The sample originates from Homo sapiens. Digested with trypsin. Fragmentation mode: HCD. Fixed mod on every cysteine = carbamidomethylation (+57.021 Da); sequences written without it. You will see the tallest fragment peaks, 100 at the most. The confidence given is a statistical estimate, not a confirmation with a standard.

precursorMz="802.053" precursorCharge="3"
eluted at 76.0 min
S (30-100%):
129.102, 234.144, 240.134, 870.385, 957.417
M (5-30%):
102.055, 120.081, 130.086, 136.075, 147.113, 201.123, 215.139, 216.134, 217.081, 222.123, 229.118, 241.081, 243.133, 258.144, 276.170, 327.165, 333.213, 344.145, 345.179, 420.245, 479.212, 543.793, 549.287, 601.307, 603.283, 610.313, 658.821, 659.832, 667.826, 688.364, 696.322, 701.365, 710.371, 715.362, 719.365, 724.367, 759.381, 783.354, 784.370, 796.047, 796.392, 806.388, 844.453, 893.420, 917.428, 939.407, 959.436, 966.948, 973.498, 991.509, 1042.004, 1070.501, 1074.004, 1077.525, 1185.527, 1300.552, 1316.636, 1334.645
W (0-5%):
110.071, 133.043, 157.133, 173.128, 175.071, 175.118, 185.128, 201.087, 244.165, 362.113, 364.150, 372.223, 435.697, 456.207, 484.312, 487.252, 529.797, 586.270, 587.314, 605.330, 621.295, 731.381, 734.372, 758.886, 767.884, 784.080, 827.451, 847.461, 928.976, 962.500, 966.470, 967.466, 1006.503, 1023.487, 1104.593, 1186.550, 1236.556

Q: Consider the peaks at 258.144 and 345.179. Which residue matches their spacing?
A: The match is serine (S): gap 87.035, residue mass 87.032.

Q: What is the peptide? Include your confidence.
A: EKSEFKLEIDDLSSSM(ox)ESVSK
How sure: 99%

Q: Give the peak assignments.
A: 102.055 a(1) | 120.081 F immonium | 129.102 y(1)-H2O | 130.086 y(1)-NH3 | 147.113 y(1) | 173.128 int(LS-CO) | 175.071 int(SS) | 201.123 int(LS) | 215.139 int(LE-CO) | 216.134 y(2)-H2O | 217.081 int(SE) | 229.118 int(ID) | 234.144 y(2) | 240.134 b(2)-H2O | 243.133 int(LE) | 258.144 b(2) | 276.170 int(FK) | 327.165 b(3)-H2O | 333.213 y(3) | 344.145 int(IDD) | 345.179 b(3) | 364.150 int(SEF) | 420.245 y(4) | 435.697 y(8)++ | 456.207 b(4)-H2O | 479.212 y(9)++ | 484.312 int(KLEI) | 487.252 b(8)-H2O++ | 543.793 b(9)-H2O++ | 549.287 y(5) | 601.307 b(10)-H2O++ | 610.313 b(10)++ | 658.821 b(11)-H2O++ | 667.826 b(11)++ | 696.322 y(6) | 715.362 b(12)-H2O++ | 724.367 b(12)++ | 758.886 b(13)-H2O++ | 759.381 b(13)-H2O++ 13C | 767.884 b(13)++ | 783.354 y(7) | 796.047 parent-H2O+++ | 806.388 y(8)-CH4SO | 844.453 b(7)-H2O | 870.385 y(8) | 893.420 y(9)-CH4SO | 939.407 y(9)-H2O | 957.417 y(9) | 973.498 b(8)-H2O | 991.509 b(8) | 1006.503 y(10)-CH4SO | 1042.004 y(19)-CH4SO++ | 1070.501 y(10) | 1074.004 y(19)++ | 1104.593 b(9) | 1185.527 y(11) | 1236.556 y(12)-CH4SO | 1300.552 y(12) | 1316.636 b(11)-H2O | 1334.645 b(11)